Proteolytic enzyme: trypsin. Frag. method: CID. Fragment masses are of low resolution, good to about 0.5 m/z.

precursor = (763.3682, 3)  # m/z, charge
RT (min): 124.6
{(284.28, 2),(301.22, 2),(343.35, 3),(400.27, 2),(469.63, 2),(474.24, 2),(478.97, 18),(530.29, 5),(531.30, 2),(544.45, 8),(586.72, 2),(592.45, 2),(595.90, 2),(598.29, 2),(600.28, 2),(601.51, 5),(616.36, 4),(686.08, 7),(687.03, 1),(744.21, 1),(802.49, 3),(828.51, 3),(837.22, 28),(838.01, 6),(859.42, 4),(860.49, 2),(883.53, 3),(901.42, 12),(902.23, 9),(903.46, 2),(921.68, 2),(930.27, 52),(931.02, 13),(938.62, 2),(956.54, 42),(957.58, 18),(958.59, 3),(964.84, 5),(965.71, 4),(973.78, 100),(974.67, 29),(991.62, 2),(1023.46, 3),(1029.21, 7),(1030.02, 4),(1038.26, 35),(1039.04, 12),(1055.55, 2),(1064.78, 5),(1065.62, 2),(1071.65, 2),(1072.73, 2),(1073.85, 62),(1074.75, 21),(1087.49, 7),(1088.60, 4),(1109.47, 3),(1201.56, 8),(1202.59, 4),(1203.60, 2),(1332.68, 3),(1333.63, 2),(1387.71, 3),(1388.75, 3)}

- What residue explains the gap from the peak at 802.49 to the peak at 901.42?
  A residue mass of 99.07, that of valine (V), matches the observed gap of 98.93.

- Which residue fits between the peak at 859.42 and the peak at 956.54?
  That is a gap of 97.12, so it matches proline (P) (residue mass 97.05).

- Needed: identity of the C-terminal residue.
  Lysine, K.

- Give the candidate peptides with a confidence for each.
  * AAAESGEWVWNMPLTDFHVK, 99%

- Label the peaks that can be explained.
  y16++ 973.78, y18++ 1073.85, y15++ 930.27, y8 956.54, y17++ 1038.26, y13++ 837.22, y8 13C 957.58, y8++ 478.97, b9 901.42, b9 13C 902.23, y4 530.29, y7 859.42, b7 616.36, b12 1332.68, y11 1387.71, b8 802.49, y11 13C 1388.75, y4 13C 531.30, y7 13C 860.49, b12 13C 1333.63

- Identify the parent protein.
  Probable cytosol aminopeptidase (pepA, Q6MH10, Bdellovibrio bacteriovorus), residues 404 to 423.

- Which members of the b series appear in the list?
  b7, b8, b9 and b12.

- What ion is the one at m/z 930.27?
  Assignment for m/z 930.27: y15++, i.e. the last 15 residues (GEWVWNMPLTDFHVK), charge 2+.

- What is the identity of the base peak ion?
  m/z 973.78 is assigned as y16++, that is, the last 16 residues (SGEWVWNMPLTDFHVK), charge 2+.